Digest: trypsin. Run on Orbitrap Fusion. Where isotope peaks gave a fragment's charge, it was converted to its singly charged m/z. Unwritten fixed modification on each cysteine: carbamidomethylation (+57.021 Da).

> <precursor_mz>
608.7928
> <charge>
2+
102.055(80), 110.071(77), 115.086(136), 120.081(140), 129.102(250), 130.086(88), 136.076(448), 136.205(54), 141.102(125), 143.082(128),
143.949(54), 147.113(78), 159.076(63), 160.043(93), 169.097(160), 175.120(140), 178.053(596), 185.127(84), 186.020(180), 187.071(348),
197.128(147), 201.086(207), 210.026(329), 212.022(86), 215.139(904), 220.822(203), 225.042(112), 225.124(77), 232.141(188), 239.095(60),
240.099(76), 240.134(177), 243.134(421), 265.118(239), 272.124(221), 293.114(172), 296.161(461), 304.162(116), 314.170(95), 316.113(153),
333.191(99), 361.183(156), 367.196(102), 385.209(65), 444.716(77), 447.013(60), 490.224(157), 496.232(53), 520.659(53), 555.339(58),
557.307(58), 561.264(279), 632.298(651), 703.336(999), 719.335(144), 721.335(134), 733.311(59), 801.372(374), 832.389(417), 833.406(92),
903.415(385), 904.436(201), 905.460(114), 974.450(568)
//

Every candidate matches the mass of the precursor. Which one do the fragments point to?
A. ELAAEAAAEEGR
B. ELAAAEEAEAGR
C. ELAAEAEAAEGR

Answer: A

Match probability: 99%
Peak labels: y7 = 703.336, a2 = 215.139, y6 = 632.298, y10 = 974.450, b3-H2O = 296.161, b2 = 243.134, y8 = 832.389, y9 = 903.415, internal EG = 187.071, y5 = 561.264, internal AAE = 272.124, internal AE = 201.086, y2 = 232.141, y4 = 490.224, y3 = 361.183, internal EEG = 316.113, y1 = 175.120, internal AA-CO = 115.086, internal AA = 143.082, b4-H2O = 367.196, b3 = 314.170, internal LA = 185.127, a1 = 102.055, b2-H2O = 225.124, b4 = 385.209, internal EG-CO = 159.076, b5-H2O = 496.232